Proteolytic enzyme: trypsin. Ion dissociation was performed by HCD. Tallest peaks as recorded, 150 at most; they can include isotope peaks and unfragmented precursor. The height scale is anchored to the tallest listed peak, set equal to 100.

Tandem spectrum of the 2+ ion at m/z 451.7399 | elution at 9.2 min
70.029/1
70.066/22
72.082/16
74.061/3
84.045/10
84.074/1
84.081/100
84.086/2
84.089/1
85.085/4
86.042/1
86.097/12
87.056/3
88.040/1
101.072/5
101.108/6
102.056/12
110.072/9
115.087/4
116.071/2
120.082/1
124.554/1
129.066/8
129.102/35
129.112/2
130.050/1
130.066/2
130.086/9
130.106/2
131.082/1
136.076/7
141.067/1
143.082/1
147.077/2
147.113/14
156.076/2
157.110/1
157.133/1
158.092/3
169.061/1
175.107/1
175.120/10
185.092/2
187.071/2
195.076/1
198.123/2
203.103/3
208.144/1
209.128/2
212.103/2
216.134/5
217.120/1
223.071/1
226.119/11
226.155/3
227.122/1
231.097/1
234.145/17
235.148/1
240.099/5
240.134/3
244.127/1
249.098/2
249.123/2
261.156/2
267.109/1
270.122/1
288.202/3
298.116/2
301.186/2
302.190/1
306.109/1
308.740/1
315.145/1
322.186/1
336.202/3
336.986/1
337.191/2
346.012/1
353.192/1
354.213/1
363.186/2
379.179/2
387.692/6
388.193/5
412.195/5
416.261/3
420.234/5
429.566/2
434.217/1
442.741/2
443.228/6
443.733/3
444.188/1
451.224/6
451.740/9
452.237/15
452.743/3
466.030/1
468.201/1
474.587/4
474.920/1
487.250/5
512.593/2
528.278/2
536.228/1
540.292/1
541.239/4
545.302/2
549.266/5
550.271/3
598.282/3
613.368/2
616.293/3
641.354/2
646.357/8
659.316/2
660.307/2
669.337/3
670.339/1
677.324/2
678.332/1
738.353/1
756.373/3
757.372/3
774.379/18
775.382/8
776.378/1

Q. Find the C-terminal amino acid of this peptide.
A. Lysine, written K.

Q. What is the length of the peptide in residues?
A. 7 residues.

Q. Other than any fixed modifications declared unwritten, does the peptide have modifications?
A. None.

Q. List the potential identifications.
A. KPQWESK
Assignment confidence: very strong
Other candidates: none in contention

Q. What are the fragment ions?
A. 70.07 -> imm P | 84.05 -> imm E-H2O | 84.08 -> imm K-NH3 | 85.09 -> imm K-NH3 isotope | 101.07 -> imm Q | 101.11 -> a1+ | 102.06 -> imm E | 129.10 -> y1-H2O+ | 130.09 -> y1-NH3+ | 147.11 -> y1+ | 208.14 -> b2-H2O+ | 209.13 -> b2-NH3+ | 216.13 -> y2-H2O+ | 217.12 -> y2-NH3+ | 226.16 -> b2+ | 234.15 -> y2+ | 235.15 -> y2+ isotope | 336.20 -> b3-H2O+ | 337.19 -> b3-NH3+ | 354.21 -> b3+ | 363.19 -> y3+ | 379.18 -> y6-NH3++ | 387.69 -> y6++ | 388.19 -> y6++ isotope | 412.20 -> internal-PQW | 443.23 -> precursor-NH3++ | 443.73 -> precursor-NH3++ isotope | 444.19 -> internal-QWE | 451.74 -> precursor++ | 540.29 -> b4+ | 541.24 -> internal-PQWE | 549.27 -> y4+ | 550.27 -> y4+ isotope | 659.32 -> y5-H2O+ | 669.34 -> b5+ | 670.34 -> b5+ isotope | 677.32 -> y5+ | 678.33 -> y5+ isotope | 738.35 -> b6-H2O+ | 756.37 -> b6+ | 757.37 -> b6+ isotope | 774.38 -> y6+ | 775.38 -> y6+ isotope | 776.38 -> y6+ 2nd isotope

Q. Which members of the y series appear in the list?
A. y1, y2, y3, y4, y5 and y6.

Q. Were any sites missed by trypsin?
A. The peptide contains none.

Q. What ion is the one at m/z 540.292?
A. m/z: 540.292 | Ion: b4+ | Description: the first 4 residues (KPQW), charge 1+

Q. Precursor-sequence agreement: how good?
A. Theory gives m/z 451.7402; the error is then -0.6 ppm.